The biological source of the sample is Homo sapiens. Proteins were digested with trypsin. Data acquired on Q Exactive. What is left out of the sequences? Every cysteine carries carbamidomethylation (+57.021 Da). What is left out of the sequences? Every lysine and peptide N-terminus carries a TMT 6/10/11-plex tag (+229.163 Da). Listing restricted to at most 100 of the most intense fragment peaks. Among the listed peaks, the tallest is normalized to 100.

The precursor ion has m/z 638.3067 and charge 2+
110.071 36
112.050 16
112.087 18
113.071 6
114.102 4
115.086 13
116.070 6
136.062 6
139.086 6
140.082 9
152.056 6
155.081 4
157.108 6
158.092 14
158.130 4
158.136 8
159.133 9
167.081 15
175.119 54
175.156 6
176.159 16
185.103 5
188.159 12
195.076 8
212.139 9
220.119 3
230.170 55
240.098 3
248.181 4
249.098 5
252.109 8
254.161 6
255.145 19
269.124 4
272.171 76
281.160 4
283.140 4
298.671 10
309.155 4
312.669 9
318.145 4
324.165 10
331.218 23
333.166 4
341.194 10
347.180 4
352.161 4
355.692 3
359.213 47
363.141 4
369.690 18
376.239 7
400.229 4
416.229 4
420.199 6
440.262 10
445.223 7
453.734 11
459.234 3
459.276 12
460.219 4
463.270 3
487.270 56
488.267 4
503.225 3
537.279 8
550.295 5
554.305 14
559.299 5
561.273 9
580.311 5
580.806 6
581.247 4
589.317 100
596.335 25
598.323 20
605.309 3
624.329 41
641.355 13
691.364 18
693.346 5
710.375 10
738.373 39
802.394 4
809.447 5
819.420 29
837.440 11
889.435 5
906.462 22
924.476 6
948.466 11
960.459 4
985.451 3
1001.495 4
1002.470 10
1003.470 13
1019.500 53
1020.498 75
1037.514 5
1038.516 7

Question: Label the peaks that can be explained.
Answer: 175.119 y1; 272.171 y2; 359.213 b1; 487.270 b2; 624.329 b3; 738.373 b4; 369.690 b4++; 837.440 b5; 157.108 y1-H2O; 158.092 y1-NH3; 254.161 y2-H2O; 255.145 y2-NH3; 341.194 y3-H3PO4; 440.262 y4-H3PO4; 554.305 y5-H3PO4; 691.364 y6-H3PO4; 906.462 b6-H3PO4; 453.734 b6-H3PO4++; 331.218 a1; 459.276 a2; 596.335 a3; 710.375 a4; 809.447 a5; 589.317 precursor-H3PO4++; 252.109 internal HN; 110.071 immonium H; 112.087 immonium R-NH3; 230.170 tag ion

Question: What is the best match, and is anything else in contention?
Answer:
1) EQHNVS(+79.97)PR, probability 0.99

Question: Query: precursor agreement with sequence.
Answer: Using the theoretical m/z of 638.3059, one obtains an error of +1.3 ppm.

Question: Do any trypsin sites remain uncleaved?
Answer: No missed cleavages.

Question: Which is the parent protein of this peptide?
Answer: Sulfate transporter (SLC26A2, P50443), residues 7 to 14.